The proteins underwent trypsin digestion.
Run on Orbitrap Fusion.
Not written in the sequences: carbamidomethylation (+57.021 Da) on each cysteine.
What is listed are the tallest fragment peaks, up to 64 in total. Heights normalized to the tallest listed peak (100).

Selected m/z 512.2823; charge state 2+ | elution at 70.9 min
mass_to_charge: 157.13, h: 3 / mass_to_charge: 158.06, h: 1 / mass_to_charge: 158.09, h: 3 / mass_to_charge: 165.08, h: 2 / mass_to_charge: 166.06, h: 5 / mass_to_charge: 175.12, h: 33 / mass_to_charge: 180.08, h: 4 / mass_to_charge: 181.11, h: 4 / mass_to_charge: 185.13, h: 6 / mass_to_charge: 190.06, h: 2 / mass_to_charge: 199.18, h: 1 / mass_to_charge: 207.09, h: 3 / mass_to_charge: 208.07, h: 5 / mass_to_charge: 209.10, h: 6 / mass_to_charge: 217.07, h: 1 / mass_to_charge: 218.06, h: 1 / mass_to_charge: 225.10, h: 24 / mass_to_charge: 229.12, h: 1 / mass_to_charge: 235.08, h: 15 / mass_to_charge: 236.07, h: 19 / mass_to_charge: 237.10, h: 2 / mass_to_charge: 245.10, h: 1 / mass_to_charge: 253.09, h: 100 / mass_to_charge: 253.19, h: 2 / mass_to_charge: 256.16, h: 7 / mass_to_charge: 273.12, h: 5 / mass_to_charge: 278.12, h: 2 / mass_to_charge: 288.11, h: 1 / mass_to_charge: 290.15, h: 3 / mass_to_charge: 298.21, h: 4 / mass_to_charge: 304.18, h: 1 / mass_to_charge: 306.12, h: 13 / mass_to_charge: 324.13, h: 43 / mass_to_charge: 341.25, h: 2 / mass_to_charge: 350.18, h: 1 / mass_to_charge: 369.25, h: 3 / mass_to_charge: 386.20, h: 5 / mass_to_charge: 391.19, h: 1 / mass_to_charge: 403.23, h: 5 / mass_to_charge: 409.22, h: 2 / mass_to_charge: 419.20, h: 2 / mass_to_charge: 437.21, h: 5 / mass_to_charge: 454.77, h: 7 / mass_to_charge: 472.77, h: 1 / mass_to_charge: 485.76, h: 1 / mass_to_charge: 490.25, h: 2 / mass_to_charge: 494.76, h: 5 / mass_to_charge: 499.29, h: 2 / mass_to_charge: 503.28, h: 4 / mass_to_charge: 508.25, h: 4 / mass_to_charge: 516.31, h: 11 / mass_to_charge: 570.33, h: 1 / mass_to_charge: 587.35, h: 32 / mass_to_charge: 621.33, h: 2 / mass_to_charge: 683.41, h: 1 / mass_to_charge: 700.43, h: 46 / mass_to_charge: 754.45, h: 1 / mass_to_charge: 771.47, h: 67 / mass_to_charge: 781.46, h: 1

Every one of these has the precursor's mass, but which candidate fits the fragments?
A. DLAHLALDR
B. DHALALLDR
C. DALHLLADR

Answer B: DHALALLDR. Ion types: b and y; matched: 8 for A, 13 for B and 5 for C.

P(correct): 0.99
Peak labels:
- 157.13: internal AL-CO
- 158.09: y1-NH3
- 175.12: y1
- 181.11: internal HA-CO
- 185.13: internal AL
- 209.10: internal HA
- 225.10: a2
- 229.12: internal LD
- 235.08: b2-H2O
- 253.09: b2
- 256.16: internal ALA
- 273.12: y2-NH3
- 290.15: y2
- 298.21: internal LAL
- 306.12: b3-H2O
- 324.13: b3
- 369.25: internal ALAL
- 386.20: y3-NH3
- 403.23: y3
- 409.22: a4
- 419.20: b4-H2O
- 437.21: b4
- 454.77: y8²⁺
- 499.29: y4-NH3
- 503.28: precursor-H2O²⁺
- 508.25: b5
- 516.31: y4
- 570.33: y5-NH3
- 587.35: y5
- 621.33: b6
- 683.41: y6-NH3
- 700.43: y6
- 754.45: y7-NH3
- 771.47: y7